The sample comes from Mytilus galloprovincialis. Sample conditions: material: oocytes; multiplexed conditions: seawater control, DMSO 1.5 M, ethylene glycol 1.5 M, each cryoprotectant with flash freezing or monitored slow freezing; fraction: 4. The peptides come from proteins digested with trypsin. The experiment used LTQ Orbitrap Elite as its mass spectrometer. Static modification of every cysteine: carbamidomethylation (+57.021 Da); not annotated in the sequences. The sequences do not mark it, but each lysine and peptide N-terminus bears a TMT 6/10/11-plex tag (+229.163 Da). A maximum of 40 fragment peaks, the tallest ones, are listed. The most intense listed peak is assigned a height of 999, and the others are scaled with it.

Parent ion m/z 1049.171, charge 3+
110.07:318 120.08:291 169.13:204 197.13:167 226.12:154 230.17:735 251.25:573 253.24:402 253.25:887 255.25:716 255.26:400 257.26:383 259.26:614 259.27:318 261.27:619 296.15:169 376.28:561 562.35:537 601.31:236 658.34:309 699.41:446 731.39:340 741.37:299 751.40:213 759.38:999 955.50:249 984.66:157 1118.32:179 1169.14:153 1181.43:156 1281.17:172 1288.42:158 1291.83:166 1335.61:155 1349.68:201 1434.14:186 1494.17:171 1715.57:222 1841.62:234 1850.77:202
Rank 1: DAGQGTPVFVDESDDCTYFIHWK
Chance of being right: 90%
Modifications: only the fixed ones
Monoisotopic mass: 3144.4904 Da
Share of listed intensity explained: 39%
Backbone bonds with an ion: 7 of 22
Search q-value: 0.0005
Species: Mytilus galloprovincialis
Order not shown by the fragments: D1-Q4, P7-V8, F9-I20
Identified fragments: 110.07 is Imm-H | 120.08 is Imm-F | 230.17 is intact tag | 376.28 is y1+ | 562.35 is y2+ | 601.31 is b4+ | 658.34 is b5+ | 699.41 is y3+ | 731.39 is a6+ | 741.37 is b6-H2O+ | 759.38 is b6+ | 955.50 is b8+